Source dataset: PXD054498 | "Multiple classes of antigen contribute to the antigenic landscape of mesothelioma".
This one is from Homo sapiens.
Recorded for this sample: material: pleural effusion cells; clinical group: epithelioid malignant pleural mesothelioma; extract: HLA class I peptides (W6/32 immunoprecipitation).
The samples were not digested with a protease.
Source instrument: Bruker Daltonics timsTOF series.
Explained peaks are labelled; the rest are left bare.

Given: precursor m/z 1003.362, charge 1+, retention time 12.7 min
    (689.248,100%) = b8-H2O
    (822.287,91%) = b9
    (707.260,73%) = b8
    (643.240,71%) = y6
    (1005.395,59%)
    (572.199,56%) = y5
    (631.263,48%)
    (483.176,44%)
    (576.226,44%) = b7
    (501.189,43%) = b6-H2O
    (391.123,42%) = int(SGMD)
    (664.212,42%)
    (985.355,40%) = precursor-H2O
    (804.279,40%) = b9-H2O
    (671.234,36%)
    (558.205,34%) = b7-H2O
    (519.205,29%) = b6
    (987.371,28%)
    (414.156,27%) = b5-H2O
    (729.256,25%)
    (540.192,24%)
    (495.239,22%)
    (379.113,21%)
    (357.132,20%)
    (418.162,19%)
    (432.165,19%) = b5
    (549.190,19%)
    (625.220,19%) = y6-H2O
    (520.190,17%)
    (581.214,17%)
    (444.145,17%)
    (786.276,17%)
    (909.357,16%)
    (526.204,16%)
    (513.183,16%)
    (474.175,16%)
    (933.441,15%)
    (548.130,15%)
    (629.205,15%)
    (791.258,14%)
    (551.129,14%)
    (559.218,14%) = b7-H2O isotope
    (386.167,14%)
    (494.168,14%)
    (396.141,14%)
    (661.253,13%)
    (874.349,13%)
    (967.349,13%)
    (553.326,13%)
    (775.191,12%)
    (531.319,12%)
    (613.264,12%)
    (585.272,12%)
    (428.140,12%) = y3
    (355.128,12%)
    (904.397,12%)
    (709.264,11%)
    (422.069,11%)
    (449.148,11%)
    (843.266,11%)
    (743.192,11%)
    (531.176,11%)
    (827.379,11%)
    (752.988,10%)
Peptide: GTDSASGMDY [99%]
PTMs: none
Molecular formula: C39H58N10O19S
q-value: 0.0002
Protein's organism: Homo sapiens